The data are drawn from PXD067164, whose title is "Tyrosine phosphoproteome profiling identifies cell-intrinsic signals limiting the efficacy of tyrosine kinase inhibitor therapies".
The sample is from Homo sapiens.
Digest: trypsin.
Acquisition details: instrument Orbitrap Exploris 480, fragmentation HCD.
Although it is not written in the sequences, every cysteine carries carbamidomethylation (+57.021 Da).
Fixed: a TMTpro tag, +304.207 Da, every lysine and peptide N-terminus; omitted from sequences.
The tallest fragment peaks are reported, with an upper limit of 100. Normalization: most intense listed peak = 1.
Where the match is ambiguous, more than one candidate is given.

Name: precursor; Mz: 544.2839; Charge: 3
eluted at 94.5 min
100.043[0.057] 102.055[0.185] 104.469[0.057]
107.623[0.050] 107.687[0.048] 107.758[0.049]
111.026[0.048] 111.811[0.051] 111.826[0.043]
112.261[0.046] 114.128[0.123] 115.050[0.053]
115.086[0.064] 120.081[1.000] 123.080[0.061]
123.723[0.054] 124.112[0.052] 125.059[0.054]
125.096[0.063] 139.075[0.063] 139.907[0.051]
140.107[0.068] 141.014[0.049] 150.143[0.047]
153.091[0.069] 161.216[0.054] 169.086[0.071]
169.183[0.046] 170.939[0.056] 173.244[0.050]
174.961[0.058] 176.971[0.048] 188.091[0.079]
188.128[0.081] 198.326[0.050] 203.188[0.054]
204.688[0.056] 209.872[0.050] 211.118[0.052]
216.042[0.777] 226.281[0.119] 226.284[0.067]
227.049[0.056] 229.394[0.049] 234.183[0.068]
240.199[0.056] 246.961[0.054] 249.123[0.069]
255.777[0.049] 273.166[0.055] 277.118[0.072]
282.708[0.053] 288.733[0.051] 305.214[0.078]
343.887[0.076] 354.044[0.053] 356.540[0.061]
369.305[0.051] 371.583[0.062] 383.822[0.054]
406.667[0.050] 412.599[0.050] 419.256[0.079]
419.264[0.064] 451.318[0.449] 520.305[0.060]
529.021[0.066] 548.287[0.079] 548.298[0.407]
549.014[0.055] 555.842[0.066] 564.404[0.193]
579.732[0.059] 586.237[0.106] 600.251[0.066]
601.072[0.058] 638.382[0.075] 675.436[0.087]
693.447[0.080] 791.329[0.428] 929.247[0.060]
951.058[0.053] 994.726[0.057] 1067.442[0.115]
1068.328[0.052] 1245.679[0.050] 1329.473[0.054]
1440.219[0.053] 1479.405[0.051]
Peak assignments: {"y1": 451.318, "y2": 564.404, "y2++": 282.708, "y3": 693.447, "b1": 419.256, "b2": 548.298, "b3": 791.329, "b5": 1067.442, "y3-H2O": 675.436, "a2": 520.305, "Imm-E": 102.055, "Imm-F": 120.081, "Imm-Y(ph)": 216.042, "whole tag": 305.214}
Peptide call: NEY(ph)FELK (0.99)
Mods: phosphorylation on Y3
Theoretical neutral mass: 1629.8301 Da
Precursor mass error: -0.1 ppm
Matched intensity: 47%
Backbone bonds with an ion: 6 of 6
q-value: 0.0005
From protein: SLIT and NTRK-like protein 6 (SLITRK6, Q9H5Y7)
Protein positions: 818-824
Neutral mass: 1629.830 Da